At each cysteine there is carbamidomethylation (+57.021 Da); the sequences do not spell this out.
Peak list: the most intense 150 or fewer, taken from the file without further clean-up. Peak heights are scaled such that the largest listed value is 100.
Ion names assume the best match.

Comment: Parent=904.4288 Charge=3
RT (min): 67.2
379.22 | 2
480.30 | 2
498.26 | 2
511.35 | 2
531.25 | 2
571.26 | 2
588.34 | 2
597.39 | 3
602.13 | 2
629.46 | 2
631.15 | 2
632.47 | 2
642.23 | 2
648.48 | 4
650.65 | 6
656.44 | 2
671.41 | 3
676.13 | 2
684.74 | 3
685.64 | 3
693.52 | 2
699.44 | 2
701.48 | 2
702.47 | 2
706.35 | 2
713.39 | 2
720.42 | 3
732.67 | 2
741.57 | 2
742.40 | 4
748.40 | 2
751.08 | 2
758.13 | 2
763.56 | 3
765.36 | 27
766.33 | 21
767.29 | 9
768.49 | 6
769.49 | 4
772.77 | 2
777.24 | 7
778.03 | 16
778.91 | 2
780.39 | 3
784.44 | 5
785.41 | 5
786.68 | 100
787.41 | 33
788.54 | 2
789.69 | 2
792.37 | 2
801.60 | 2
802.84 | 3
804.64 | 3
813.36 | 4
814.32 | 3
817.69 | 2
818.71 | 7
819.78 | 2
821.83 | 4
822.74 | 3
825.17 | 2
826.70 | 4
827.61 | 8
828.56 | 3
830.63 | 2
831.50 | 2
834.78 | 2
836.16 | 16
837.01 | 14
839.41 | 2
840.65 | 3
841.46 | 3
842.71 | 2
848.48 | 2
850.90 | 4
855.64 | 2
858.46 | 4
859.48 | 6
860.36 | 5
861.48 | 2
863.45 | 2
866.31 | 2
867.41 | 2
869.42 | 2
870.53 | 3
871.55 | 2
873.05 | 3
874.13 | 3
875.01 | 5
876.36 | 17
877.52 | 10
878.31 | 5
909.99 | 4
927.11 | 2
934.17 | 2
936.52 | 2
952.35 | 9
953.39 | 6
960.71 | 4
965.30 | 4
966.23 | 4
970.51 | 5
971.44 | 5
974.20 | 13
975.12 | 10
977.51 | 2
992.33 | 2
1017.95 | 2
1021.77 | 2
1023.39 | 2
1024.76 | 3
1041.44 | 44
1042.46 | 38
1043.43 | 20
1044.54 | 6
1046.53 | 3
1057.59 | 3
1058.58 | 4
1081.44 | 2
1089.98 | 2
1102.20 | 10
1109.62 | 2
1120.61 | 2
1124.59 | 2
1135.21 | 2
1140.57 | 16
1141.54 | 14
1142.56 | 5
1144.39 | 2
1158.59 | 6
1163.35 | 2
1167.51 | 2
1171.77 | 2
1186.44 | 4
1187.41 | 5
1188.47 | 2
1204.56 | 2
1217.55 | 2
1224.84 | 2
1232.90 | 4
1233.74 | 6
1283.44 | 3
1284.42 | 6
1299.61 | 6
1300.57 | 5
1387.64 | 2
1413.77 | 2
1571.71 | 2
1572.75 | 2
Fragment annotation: 671.41: b5, 763.56: y14²⁺, 765.36: y7, 784.44: b6, 786.68: b14²⁺, 836.16: b15²⁺, 876.36: y8-H2O, 877.52: y8-H2O M+1, 952.35: b8-H2O, 970.51: b8, 974.20: b17²⁺, 1041.44: y9, 1057.59: b9, 1140.57: y10, 1141.54: y10 M+1, 1186.44: b10
Best match: (+42.01)-AYHEQLSVSEISNAVFEPASMMTK [likely, 70%]; alternatively another sequence or form [long shot, 30%]

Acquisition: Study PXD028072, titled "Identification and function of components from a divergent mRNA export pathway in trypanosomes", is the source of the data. The sample was taken from Trypanosoma cruzi Dm28c. Conditions of this sample: strain: Dm28c; treatment: pull-down bait TcSub2. Protein digestion was performed with trypsin. Which instrument? LTQ Orbitrap XL ETD. Fragments were measured at unit resolution, so match them within 0.5 m/z.